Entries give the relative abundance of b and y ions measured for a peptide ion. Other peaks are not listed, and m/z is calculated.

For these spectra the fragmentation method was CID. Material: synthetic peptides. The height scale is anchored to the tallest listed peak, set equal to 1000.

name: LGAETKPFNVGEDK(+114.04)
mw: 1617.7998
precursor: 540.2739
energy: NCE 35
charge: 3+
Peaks
(171.113,101) b(2)
(242.150,81) b(3)
(261.156,222) y(1)
(331.161,71) y(5)^2
(371.193,91) b(4)
(376.183,162) y(2)
(388.183,20) y(6)^2
(422.732,101) b(8)^2
(461.717,121) y(7)^2
(472.240,152) b(5)
(479.753,101) b(9)^2
(505.225,131) y(3)
(510.243,111) y(8)^2
(529.287,293) b(10)^2
(562.247,424) y(4)
(574.291,91) y(9)^2
(600.335,91) b(6)
(622.320,101) b(12)^2
(624.815,525) y(10)^2
(661.315,152) y(5)
(679.833,354) b(13)^2
(689.336,404) y(11)^2
(697.388,40) b(7)
(724.854,656) y(12)^2
(753.365,1000) y(13)^2
(775.358,40) y(6)
(844.456,40) b(8)
(958.499,40) b(9)
(1019.479,50) y(8)
(1057.568,20) b(10)
END

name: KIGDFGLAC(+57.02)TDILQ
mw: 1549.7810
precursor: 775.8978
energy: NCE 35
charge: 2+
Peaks
(242.186,10) b(2)
(260.160,230) y(2)
(373.245,30) y(3)
(414.235,70) b(4)
(481.742,10) b(9)^2
(488.271,40) y(4)
(532.266,20) b(10)^2
(561.303,160) b(5)
(589.319,130) y(5)
(618.325,70) b(6)
(646.321,280) b(12)^2
(702.863,460) b(13)^2
(731.409,630) b(7)
(749.350,380) y(6)
(802.446,430) b(8)
(820.387,260) y(7)
(933.471,50) y(8)
(962.476,210) b(9)
(990.492,120) y(9)
(1063.524,110) b(10)
(1137.561,100) y(10)
(1178.551,150) b(11)
(1252.588,20) y(11)
(1291.635,970) b(12)
(1309.609,50) y(12)
(1404.719,1000) b(13)
(1422.693,10) y(13)
END

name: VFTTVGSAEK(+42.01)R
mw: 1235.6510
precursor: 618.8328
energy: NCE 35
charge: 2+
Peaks
(247.144,40) b(2)
(345.224,50) y(2)
(348.192,50) b(3)
(449.239,50) b(4)
(474.267,140) y(3)
(495.764,100) y(9)^2
(531.777,40) b(10)^2
(545.304,90) y(4)
(548.308,330) b(5)
(569.299,40) y(10)^2
(605.329,50) b(6)
(632.336,160) y(5)
(689.358,1000) y(6)
(692.361,40) b(7)
(763.398,50) b(8)
(788.426,130) y(7)
(889.474,90) y(8)
(892.441,30) b(9)
(990.521,170) y(9)
(1062.547,50) b(10)
END

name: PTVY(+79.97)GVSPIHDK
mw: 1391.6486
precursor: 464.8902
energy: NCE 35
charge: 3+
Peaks
(147.113,80) y(1)
(199.108,210) b(2)
(200.103,20) y(3)^2
(256.645,10) y(4)^2
(262.140,140) y(2)
(298.176,30) b(3)
(305.171,810) y(5)^2
(348.687,1000) y(6)^2
(398.222,20) y(7)^2
(399.199,220) y(3)
(426.732,80) y(8)^2
(512.283,150) y(4)
(541.206,70) b(4)
(548.247,90) y(9)^2
(566.265,260) b(10)^2
(598.227,630) b(5)
(609.336,920) y(5)
(623.779,230) b(11)^2
(648.305,270) y(11)^2
(696.367,280) y(6)
(697.296,630) b(6)
(784.328,170) b(7)
(852.457,20) y(8)
(994.465,10) b(9)
(1095.487,10) y(9)
END

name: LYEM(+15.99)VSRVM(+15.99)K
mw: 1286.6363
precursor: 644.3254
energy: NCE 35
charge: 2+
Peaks
(277.155,500) b(2)
(294.148,250) y(2)
(393.217,250) y(3)
(441.730,250) y(7)^2
(506.252,1000) y(8)^2
(549.318,500) y(4)
(571.273,500) b(9)^2
(587.783,750) y(9)^2
(636.350,1000) y(5)
(735.418,500) y(6)
(882.454,500) y(7)
(895.434,500) b(7)
(994.503,750) b(8)
(1011.496,500) y(8)
(1141.538,500) b(9)
END

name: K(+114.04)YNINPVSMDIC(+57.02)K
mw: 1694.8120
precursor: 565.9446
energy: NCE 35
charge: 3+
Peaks
(307.143,20) y(2)
(333.651,20) y(5)^2
(374.193,130) b(5)^2
(377.167,40) y(6)^2
(406.208,20) b(2)
(420.228,40) y(3)
(422.719,490) b(6)^2
(472.253,930) b(7)^2
(475.228,570) y(8)^2
(515.769,100) b(8)^2
(520.251,30) b(3)
(532.249,90) y(9)^2
(535.254,130) y(4)
(581.290,20) b(9)^2
(588.791,20) y(10)^2
(633.336,80) b(4)
(638.803,20) b(10)^2
(645.813,30) y(11)^2
(666.295,120) y(5)
(695.345,20) b(11)^2
(727.344,20) y(12)^2
(747.378,350) b(5)
(753.327,1000) y(6)
(775.361,80) b(12)^2
(852.395,30) y(7)
(943.500,20) b(7)
(949.448,110) y(8)
END

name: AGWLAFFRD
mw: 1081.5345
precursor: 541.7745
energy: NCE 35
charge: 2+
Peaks
(290.146,90) y(2)
(315.145,260) b(3)
(384.706,10) y(6)^2
(428.229,350) b(4)
(437.214,340) y(3)
(475.256,1000) b(8)^2
(477.745,220) y(7)^2
(499.266,610) b(5)
(506.256,70) y(8)^2
(584.283,760) y(4)
(646.335,280) b(6)
(655.320,900) y(5)
(768.404,380) y(6)
(793.403,90) b(7)
(949.504,40) b(8)
END

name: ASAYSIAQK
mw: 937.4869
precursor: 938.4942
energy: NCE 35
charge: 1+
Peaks
(275.171,70) y(2)
(346.208,1000) y(3)
(393.177,100) b(4)
(459.293,430) y(4)
(480.209,140) b(5)
(546.325,750) y(5)
(593.293,710) b(6)
(664.330,250) b(7)
(709.388,590) y(6)
(780.425,460) y(7)
(792.389,270) b(8)
(867.457,90) y(8)
END

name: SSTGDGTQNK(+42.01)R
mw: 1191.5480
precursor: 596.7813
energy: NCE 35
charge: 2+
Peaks
(175.119,20) y(1)
(345.224,90) y(2)
(373.201,20) y(6)^2
(430.715,20) y(7)^2
(448.167,140) b(5)
(459.267,310) y(3)
(505.189,20) b(6)
(509.725,580) b(10)^2
(553.265,110) y(10)^2
(587.326,1000) y(4)
(688.374,70) y(5)
(734.295,30) b(8)
(745.395,360) y(6)
(848.338,20) b(9)
(860.422,110) y(7)
(917.444,180) y(8)
(1018.491,60) y(9)
END

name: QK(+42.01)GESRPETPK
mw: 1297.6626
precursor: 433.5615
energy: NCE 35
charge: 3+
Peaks
(244.166,20) y(2)
(286.158,30) y(5)^2
(299.171,30) b(2)
(345.213,40) y(3)
(356.193,60) b(3)
(364.208,30) y(6)^2
(407.725,890) y(7)^2
(413.214,100) b(7)^2
(472.246,110) y(8)^2
(477.736,30) b(8)^2
(485.235,70) b(4)
(500.757,1000) y(9)^2
(528.259,30) b(9)^2
(571.309,60) y(5)
(572.267,20) b(5)
(576.786,60) b(10)^2
(585.809,50) y(10)^2
END

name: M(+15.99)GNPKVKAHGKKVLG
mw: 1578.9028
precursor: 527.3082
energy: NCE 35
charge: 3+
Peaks
(189.123,111) y(2)
(205.064,74) b(2)
(319.107,148) b(3)
(369.735,222) y(7)^2
(405.253,222) y(8)^2
(421.731,37) b(8)^2
(469.301,74) y(9)^2
(490.261,296) b(9)^2
(518.771,111) b(10)^2
(544.382,74) y(5)
(582.819,111) b(11)^2
(601.403,185) y(6)
(631.409,1000) y(12)^2
(643.323,74) b(6)
(646.866,148) b(12)^2
(688.430,222) y(13)^2
(696.401,333) b(13)^2
(716.941,185) y(14)^2
(738.462,148) y(7)
(771.418,111) b(7)
(809.499,74) y(8)
(842.455,37) b(8)
END